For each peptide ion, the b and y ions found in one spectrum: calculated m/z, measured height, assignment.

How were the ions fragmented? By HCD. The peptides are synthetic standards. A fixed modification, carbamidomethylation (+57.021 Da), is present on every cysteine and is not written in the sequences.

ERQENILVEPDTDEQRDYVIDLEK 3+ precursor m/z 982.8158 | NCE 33
147.11 (rel. 40) (y1)
276.16 (rel. 30) (y2)
286.15 (rel. 4) (b2)
385.69 (rel. 10) (b6^2)
389.24 (rel. 32) (y3)
414.21 (rel. 6) (b3)
442.24 (rel. 4) (b7^2)
504.27 (rel. 22) (y4)
543.25 (rel. 11) (b4)
617.35 (rel. 11) (y5)
639.84 (rel. 8) (y10^2)
657.30 (rel. 10) (b5)
704.36 (rel. 14) (y11^2)
716.42 (rel. 5) (y6)
770.37 (rel. 28) (b13^2)
770.38 (rel. 28) (b6)
812.40 (rel. 24) (y13^2)
879.48 (rel. 4) (y7)
883.46 (rel. 25) (b7)
918.44 (rel. 12) (y15^2)
982.53 (rel. 25) (b8)
1034.48 (rel. 21) (b17^2)
1111.57 (rel. 43) (b9)
1116.01 (rel. 12) (b18^2)
1165.55 (rel. 20) (b19^2)
1222.09 (rel. 10) (b20^2)
1279.60 (rel. 100) (b21^2)
1323.65 (rel. 30) (b11)
1336.15 (rel. 11) (b22^2)
1400.67 (rel. 19) (b23^2)
1539.73 (rel. 17) (b13)
1668.77 (rel. 4) (b14)
1835.87 (rel. 5) (y15)

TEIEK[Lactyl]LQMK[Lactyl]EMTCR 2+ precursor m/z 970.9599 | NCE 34
175.12 (rel. 43) (y1)
231.10 (rel. 100) (b2)
344.18 (rel. 18) (b3)
473.22 (rel. 12) (b4)
673.34 (rel. 14) (b5)

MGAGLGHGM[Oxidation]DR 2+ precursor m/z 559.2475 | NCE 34
175.12 (rel. 54) (y1)
189.07 (rel. 36) (b2)
312.65 (rel. 20) (b7^2)
316.13 (rel. 22) (y5^2)
344.65 (rel. 24) (y6^2)
429.70 (rel. 59) (y8^2)
465.22 (rel. 34) (y9^2)
493.73 (rel. 51) (y10^2)
494.20 (rel. 46) (y4)
624.29 (rel. 86) (b7)
688.28 (rel. 100) (y6)
858.39 (rel. 38) (y8)
986.45 (rel. 27) (y10)

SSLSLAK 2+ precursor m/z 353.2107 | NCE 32
147.11 (rel. 60) (y1)
175.07 (rel. 100) (b2)
218.15 (rel. 62) (y2)
266.18 (rel. 2) (y5^2)
288.16 (rel. 8) (b3)
331.23 (rel. 18) (y3)
375.19 (rel. 4) (b4)
418.27 (rel. 96) (y4)
531.35 (rel. 76) (y5)
559.31 (rel. 11) (b6)
618.38 (rel. 13) (y6)

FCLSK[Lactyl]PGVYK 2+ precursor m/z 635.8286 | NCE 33
147.11 (rel. 10) (y1)
310.18 (rel. 19) (y2)
409.24 (rel. 3) (y3)
466.27 (rel. 4) (y4)
482.28 (rel. 1) (y8^2)
563.32 (rel. 100) (y5)
763.43 (rel. 15) (y6)
850.47 (rel. 42) (y7)
963.55 (rel. 47) (y8)

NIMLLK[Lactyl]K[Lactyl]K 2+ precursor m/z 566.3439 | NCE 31
147.11 (rel. 15) (y1)
228.13 (rel. 73) (b2)
330.72 (rel. 2) (y4^2)
347.23 (rel. 44) (y2)
359.17 (rel. 38) (b3)
387.26 (rel. 3) (y5^2)
452.78 (rel. 3) (y6^2)
472.26 (rel. 6) (b4)
509.32 (rel. 1) (y7^2)
547.34 (rel. 41) (y3)
585.34 (rel. 1) (b5)
660.43 (rel. 46) (y4)
773.51 (rel. 47) (y5)
785.46 (rel. 1) (b6)
904.55 (rel. 100) (y6)
1017.64 (rel. 1) (y7)

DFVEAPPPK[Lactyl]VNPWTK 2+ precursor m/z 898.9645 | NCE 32
147.11 (rel. 31) (y1)
248.16 (rel. 17) (y2)
263.10 (rel. 100) (b2)
362.17 (rel. 49) (b3)
434.24 (rel. 7) (y3)
491.21 (rel. 25) (b4)
521.29 (rel. 16) (y8^2)
527.27 (rel. 10) (b9^2)
531.29 (rel. 9) (y4)
562.25 (rel. 12) (b5)
569.82 (rel. 24) (y9^2)
618.34 (rel. 60) (y10^2)
633.82 (rel. 13) (b11^2)
645.34 (rel. 5) (y5)
653.86 (rel. 1) (y11^2)
744.40 (rel. 6) (y6)
841.45 (rel. 1) (y14^2)
1041.57 (rel. 23) (y8)
1053.53 (rel. 2) (b9)
1138.63 (rel. 38) (y9)
1152.59 (rel. 3) (b10)
1235.68 (rel. 89) (y10)
1266.64 (rel. 7) (b11)
1306.72 (rel. 12) (y11)
1435.76 (rel. 1) (y12)

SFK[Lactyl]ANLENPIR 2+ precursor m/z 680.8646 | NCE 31
175.12 (rel. 24) (y1)
235.11 (rel. 17) (b2)
288.20 (rel. 3) (y2)
367.20 (rel. 1) (b6^2)
371.22 (rel. 3) (y6^2)
385.26 (rel. 30) (y3)
428.24 (rel. 6) (y7^2)
431.72 (rel. 1) (b7^2)
435.22 (rel. 51) (b3)
499.30 (rel. 28) (y4)
506.26 (rel. 8) (b4)
537.27 (rel. 1) (b9^2)
563.81 (rel. 11) (y9^2)
620.30 (rel. 2) (b5)
628.34 (rel. 36) (y5)
637.35 (rel. 1) (y10^2)
733.39 (rel. 4) (b6)
741.43 (rel. 22) (y6)
855.47 (rel. 68) (y7)
926.51 (rel. 100) (y8)
1126.62 (rel. 30) (y9)
1186.61 (rel. 1) (b10)

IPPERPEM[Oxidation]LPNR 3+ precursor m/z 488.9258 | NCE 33
175.12 (rel. 14) (y1)
193.61 (rel. 1) (y3^2)
211.14 (rel. 5) (b2)
386.21 (rel. 10) (y3)
483.74 (rel. 1) (b8^2)
499.30 (rel. 2) (y4)
514.77 (rel. 3) (y8^2)
579.29 (rel. 4) (y9^2)
627.82 (rel. 100) (y10^2)
676.34 (rel. 13) (y11^2)
872.43 (rel. 4) (y7)

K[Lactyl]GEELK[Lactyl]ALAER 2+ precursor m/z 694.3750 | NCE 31
175.12 (rel. 70) (y1)
258.14 (rel. 37) (b2)
280.16 (rel. 2) (y5^2)
304.16 (rel. 48) (y2)
315.16 (rel. 8) (b5^2)
375.20 (rel. 60) (y3)
380.22 (rel. 1) (y6^2)
387.19 (rel. 56) (b3)
436.76 (rel. 4) (y7^2)
488.28 (rel. 55) (y4)
516.23 (rel. 20) (b4)
559.32 (rel. 100) (y5)
629.31 (rel. 14) (b5)
759.44 (rel. 74) (y6)
829.43 (rel. 3) (b6)
872.52 (rel. 31) (y7)
900.47 (rel. 9) (b7)
1001.56 (rel. 43) (y8)
1013.55 (rel. 4) (b8)
1084.59 (rel. 1) (b9)
1130.61 (rel. 27) (y9)
1187.63 (rel. 40) (y10)

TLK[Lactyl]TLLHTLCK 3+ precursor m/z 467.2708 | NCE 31
147.11 (rel. 58) (y1)
208.13 (rel. 1) (b3^2)
215.14 (rel. 100) (b2)
307.14 (rel. 1) (y2)
315.20 (rel. 5) (b5^2)
415.26 (rel. 79) (b3)
420.23 (rel. 1) (y3)
440.27 (rel. 9) (b7^2)
516.30 (rel. 5) (b4)
742.47 (rel. 2) (b6)
879.53 (rel. 8) (b7)
980.58 (rel. 2) (b8)

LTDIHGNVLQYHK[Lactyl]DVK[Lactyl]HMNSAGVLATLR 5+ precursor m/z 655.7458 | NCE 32
175.12 (rel. 33) (y1)
215.14 (rel. 6) (b2)
230.65 (rel. 5) (y4^2)
287.19 (rel. 12) (y5^2)
288.20 (rel. 17) (y2)
330.17 (rel. 10) (b3)
389.25 (rel. 50) (y3)
443.25 (rel. 6) (b4)
460.29 (rel. 100) (y4)
501.29 (rel. 1) (y10^2)
546.30 (rel. 1) (b10^2)
573.37 (rel. 78) (y5)
580.31 (rel. 18) (b5)
672.44 (rel. 3) (y6)
715.04 (rel. 4) (b17^3)
729.46 (rel. 15) (y7)
735.40 (rel. 4) (y13^2)
758.72 (rel. 10) (b18^3)
784.93 (rel. 2) (y14^2)
796.41 (rel. 4) (b13^2)
796.73 (rel. 4) (b19^3)
800.50 (rel. 6) (y8)
825.74 (rel. 2) (b20^3)
849.42 (rel. 5) (b21^3)
853.93 (rel. 2) (b14^2)
868.43 (rel. 84) (b22^3)
899.14 (rel. 14) (y23^3)
901.45 (rel. 16) (b23^3)
942.50 (rel. 5) (y16^2)
963.53 (rel. 1) (b9)
1001.57 (rel. 4) (y10)
1072.05 (rel. 1) (b17^2)
1091.58 (rel. 1) (b10)
1092.57 (rel. 5) (y18^2)
1132.61 (rel. 3) (y11)
1156.59 (rel. 2) (y19^2)
1302.14 (rel. 6) (b22^2)

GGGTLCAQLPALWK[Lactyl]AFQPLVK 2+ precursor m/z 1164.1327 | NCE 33
147.11 (rel. 17) (y1)
246.18 (rel. 9) (y2)
273.12 (rel. 6) (b4)
386.20 (rel. 10) (b5)
456.32 (rel. 71) (y4)
584.38 (rel. 14) (y5)
731.45 (rel. 21) (y6)
802.48 (rel. 19) (y7)
1002.60 (rel. 18) (y8)
1188.68 (rel. 18) (y9)
1301.76 (rel. 10) (y10)
1469.85 (rel. 100) (y12)
1582.94 (rel. 15) (y13)
1782.03 (rel. 8) (y15)